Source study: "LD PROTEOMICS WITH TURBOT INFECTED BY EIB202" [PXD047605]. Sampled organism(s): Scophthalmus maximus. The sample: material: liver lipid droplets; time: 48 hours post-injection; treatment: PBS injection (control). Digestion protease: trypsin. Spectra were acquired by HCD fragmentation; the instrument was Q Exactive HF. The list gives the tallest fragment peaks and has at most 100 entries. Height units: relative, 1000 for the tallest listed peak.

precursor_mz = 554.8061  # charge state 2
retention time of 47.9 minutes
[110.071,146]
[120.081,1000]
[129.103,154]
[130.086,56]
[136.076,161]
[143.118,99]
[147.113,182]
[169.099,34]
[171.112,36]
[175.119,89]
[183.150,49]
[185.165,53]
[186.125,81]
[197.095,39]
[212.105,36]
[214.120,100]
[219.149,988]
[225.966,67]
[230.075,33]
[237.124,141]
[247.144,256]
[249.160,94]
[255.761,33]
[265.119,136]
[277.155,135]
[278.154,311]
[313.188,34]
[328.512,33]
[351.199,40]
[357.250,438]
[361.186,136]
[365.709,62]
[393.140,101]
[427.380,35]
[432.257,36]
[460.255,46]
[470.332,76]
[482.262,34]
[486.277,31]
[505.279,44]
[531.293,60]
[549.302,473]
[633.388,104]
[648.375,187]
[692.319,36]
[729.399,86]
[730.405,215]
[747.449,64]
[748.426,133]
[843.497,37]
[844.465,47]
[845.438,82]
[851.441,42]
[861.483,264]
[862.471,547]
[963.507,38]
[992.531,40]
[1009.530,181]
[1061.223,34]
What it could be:
- VFNDYLPLK | 0.99
Modified residues: none
Formula: C54H81N11O14
Monoisotopic mass: 1107.5964 Da
Error: +1.1 ppm
Explained intensity: 63%
Backbone bonds with an ion: 7 of 8
Neutral mass: 1107.598 Da
Order not fixed by the main ion series: P7-L8
Peak assignments:
| m/z | ion |
|---|---|
| 120.081 | imm F |
| 129.103 | y1-H2O+ |
| 130.086 | y1-NH3+ |
| 136.076 | imm Y |
| 147.113 | y1+ |
| 219.149 | a2+ |
| 230.075 | internal ND |
| 247.144 | b2+ |
| 249.160 | internal YL-CO |
| 277.155 | internal YL |
| 357.250 | y3+ |
| 361.186 | b3+ |
| 365.709 | y6-H2O++ |
| 393.140 | internal NDY |
| 470.332 | y4+ |
| 505.279 | y8++ |
| 633.388 | y5+ |
| 730.405 | y6-H2O+ |
| 748.426 | y6+ |
| 844.465 | y7-H2O+ |
| 845.438 | y7-NH3+ |
| 862.471 | y7+ |
| 1009.530 | y8+ |